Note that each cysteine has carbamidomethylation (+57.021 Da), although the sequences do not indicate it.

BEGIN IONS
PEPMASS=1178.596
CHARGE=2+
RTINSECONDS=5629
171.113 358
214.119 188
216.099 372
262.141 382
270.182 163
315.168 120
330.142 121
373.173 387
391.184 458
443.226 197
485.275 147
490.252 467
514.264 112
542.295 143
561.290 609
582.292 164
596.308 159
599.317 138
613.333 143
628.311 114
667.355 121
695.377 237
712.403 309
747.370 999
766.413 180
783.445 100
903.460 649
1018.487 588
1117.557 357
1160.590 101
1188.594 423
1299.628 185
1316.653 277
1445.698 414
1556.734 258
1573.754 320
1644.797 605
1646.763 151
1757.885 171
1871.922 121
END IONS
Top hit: AVVNTNLAQEQAVDGVWAVEDK (secure, 99%)
PTMs: none; Elemental formula: C102H162N28O36; Calculated mass: 2355.1707 Da; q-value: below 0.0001; Protein match: Putative cuticle protein (BmorCPH3, C0H6F9); Location: 82-103; Order taken from the database: A1-V2, N4-T5, G15-V16, D21-K22
Annotation:
- 171.113: b2
- 214.119: internal VN
- 216.099: internal NT
- 262.141: y2
- 270.182: b3
- 315.168: internal VNT
- 330.142: internal NTN
- 373.173: y3-H2O
- 391.184: y3
- 443.226: internal NTNL
- 485.275: b5
- 490.252: y4
- 561.290: y5
- 582.292: b6-NH3
- 599.317: b6
- 695.377: b7-NH3
- 712.403: b7
- 747.370: y6
- 766.413: b8-NH3
- 783.445: b8
- 903.460: y8
- 1018.487: y9
- 1117.557: y10
- 1188.594: y11
- 1299.628: y12-NH3
- 1316.653: y12
- 1445.698: y13
- 1556.734: y14-NH3
- 1573.754: y14
- 1644.797: y15
- 1757.885: y16
- 1871.922: y17

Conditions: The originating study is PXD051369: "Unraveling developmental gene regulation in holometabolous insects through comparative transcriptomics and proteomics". The sample was obtained from Bombyx mori. Experimental condition: material: whole animal; time: pupa, day 3 post-pupation; stage: pupa. The protease here was trypsin. For these measurements the instrument was Orbitrap Exploris 480 and fragmentation was done by HCD.